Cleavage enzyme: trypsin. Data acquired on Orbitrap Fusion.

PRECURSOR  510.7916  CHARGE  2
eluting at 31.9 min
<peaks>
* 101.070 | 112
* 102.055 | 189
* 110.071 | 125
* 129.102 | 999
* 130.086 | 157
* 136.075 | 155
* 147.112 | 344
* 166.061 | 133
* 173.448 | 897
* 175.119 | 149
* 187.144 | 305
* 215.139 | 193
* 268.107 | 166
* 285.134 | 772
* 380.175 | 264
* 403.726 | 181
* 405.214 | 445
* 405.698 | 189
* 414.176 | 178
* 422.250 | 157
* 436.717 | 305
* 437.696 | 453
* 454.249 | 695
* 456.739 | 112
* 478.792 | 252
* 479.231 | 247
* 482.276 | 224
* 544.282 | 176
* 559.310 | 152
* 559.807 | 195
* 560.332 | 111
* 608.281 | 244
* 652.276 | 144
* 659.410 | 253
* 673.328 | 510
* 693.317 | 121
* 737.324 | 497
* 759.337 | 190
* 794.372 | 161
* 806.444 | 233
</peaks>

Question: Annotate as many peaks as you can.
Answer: 147.112 is y1 | 659.410 is y6 | 806.444 is y7 | 403.726 is y7++ | 454.249 is y8++ | 215.139 is b2 | 129.102 is y1-H2O | 130.086 is y1-NH3 | 422.250 is y8-CH4SO++ | 187.144 is a2 | 478.792 is precursor-CH4SO++

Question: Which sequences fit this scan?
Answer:
1. ITM[Oxidation]VDAVKK, 99%